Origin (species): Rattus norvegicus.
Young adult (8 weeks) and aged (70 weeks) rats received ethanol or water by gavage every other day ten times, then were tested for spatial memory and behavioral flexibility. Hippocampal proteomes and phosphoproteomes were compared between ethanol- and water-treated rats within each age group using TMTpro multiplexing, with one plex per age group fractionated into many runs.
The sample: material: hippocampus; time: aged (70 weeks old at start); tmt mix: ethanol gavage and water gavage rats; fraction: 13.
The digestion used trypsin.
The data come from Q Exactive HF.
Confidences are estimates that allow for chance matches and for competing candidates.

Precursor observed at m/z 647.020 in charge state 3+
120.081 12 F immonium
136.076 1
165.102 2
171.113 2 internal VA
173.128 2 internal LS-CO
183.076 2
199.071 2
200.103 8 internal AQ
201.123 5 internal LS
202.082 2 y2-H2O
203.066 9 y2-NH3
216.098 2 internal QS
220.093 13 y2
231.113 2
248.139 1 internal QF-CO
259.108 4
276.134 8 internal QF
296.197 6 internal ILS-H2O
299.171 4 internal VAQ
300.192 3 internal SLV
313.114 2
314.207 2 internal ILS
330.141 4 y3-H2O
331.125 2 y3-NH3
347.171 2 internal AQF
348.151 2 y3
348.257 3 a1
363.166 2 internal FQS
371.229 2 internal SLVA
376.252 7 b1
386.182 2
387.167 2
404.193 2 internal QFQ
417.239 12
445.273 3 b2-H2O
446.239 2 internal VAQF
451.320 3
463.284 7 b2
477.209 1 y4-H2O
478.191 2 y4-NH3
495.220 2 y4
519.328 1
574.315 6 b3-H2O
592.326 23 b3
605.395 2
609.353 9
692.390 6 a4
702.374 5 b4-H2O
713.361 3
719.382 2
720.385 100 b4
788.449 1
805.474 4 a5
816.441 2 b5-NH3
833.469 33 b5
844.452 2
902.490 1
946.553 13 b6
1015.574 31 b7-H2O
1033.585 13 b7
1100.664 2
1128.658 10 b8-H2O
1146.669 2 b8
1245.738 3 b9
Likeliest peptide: [TMTpro]-ASEQILSLVAQFQSN
Match probability: 0.99
Molecular formula: C79[13C]7H140N20[15N]2O28
Monoisotopic mass: 1938.0383 Da
Bond coverage: 12 of 14
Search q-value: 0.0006
Organism: Rattus norvegicus
Measured neutral mass: 1938.038 Da
Stretches of unproven order: A10-Q11, S14-N15